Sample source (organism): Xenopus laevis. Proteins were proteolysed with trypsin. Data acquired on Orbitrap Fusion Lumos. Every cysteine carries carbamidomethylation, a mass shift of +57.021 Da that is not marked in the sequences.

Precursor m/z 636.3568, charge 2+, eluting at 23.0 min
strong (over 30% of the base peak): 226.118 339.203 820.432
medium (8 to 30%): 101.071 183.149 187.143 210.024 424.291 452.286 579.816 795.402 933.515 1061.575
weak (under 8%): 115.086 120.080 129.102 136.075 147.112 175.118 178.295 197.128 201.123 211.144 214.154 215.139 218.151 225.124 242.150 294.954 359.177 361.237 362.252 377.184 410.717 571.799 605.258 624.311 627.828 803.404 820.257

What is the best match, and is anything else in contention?
LPQLPVTNFSR - near certain, 99%

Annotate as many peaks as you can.
  175.118 y1
  624.311 y5
  820.432 y7
  410.717 y7²⁺
  933.515 y8
  1061.575 y9
  579.816 y10²⁺
  211.144 b2
  339.203 b3
  452.286 b4
  803.404 y7-NH3
  183.149 a2
  424.291 a4
  197.128 internal PV
  201.123 internal VT
  214.154 internal QL-CO
  226.118 internal PQ
  242.150 internal QL
  101.071 imm. Q
  120.080 imm. F

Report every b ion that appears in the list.
b2, b3 and b4.

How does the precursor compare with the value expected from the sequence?
Taking 636.3590 as the calculated m/z, the error equals -3.4 ppm.